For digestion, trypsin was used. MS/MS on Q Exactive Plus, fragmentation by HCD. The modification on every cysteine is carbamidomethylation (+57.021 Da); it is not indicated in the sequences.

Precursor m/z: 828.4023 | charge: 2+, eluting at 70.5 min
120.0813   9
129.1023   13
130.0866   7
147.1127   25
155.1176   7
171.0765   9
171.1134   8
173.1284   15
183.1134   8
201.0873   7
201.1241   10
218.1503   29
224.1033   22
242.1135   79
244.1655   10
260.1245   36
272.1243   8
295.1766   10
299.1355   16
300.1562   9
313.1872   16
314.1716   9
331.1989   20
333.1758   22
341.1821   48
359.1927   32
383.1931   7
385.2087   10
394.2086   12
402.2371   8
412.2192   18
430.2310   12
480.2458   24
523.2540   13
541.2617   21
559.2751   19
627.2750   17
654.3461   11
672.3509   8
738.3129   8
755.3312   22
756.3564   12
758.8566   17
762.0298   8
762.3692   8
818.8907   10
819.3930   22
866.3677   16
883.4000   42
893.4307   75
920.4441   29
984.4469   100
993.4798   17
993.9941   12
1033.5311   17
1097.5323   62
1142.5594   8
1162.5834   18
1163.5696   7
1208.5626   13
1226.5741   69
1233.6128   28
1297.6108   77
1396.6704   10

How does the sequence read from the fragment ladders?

The precursor has m/z 828.4023 and charge 2+, which gives a neutral mass of 1654.790 Da.

y ladder, read from the C-terminal end, beginning with water plus a proton (19.018):
y1 147.1127: +128.0949 = K
y2 218.1503: +71.0376 = A
y3 333.1758: +115.0255 = D
y4 480.2458: +147.0700 = F
y5 627.2750: +147.0292 = M(+15.99)
y7 883.4000: +256.1250 = maybe Q + Q
y8 984.4469: +101.0469 = T
y9 1097.5323: +113.0854 = L/I
y10 1226.5741: +129.0418 = E
y11 1297.6108: +71.0367 = A
y12 1396.6704: +99.0596 = V
Delta (MH+ - last y): 259.13 = a gap that may be K + M (this step gives no order)

The b-ion series, read from the N-terminus, with a start of 1.007 (one proton):
b ion 260.1245: +259.1172 = a gap that may be C(+57.02) + V, or K + M, or M + Q (this step gives no order)
b ion 359.1927: +99.0682 = V
b ion 430.2310: +71.0383 = A
b ion 559.2751: +129.0441 = E
b ion 672.3509: +113.0758 = L/I

Partial sequence: [259.1172 Da]VAELT[256.1250 Da]M(+15.99)FDAK. Each L may be isoleucine.

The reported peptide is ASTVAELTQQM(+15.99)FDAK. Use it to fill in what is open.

259.1172 Da is AST, whose residues add up to 259.117.
256.1250 Da is QQ, whose residues add up to 256.117.
Whole peptide: calculated 1654.787 Da, measured 1654.790.

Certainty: confident
Explained peaks:
m/z 120.08: F immonium
m/z 129.10: y1-H2O
m/z 130.09: y1-NH3
m/z 147.11: y1
m/z 171.11: int. VA
m/z 201.09: int. AE
m/z 201.12: y2-NH3
m/z 218.15: y2
m/z 242.11: b3-H2O
m/z 260.12: b3
m/z 300.16: int. VAE
m/z 314.17: int. AEL
m/z 331.20: a4
m/z 333.18: y3
m/z 341.18: b4-H2O
m/z 359.19: b4
m/z 402.24: a5
m/z 412.22: b5-H2O
m/z 430.23: b5
m/z 480.25: y4
m/z 541.26: b6-H2O
m/z 559.28: b6
m/z 627.28: y5
m/z 654.35: b7-H2O
m/z 672.35: b7
m/z 738.31: y6-NH3
m/z 819.39: precursor-H2O 2+
m/z 866.37: y7-NH3
m/z 883.40: y7
m/z 920.44: y8-CH4SO
m/z 984.45: y8
m/z 1033.53: y9-CH4SO
m/z 1097.53: y9
m/z 1208.56: y10-H2O
m/z 1226.57: y10
m/z 1233.61: y11-CH4SO
m/z 1297.61: y11
m/z 1396.67: y12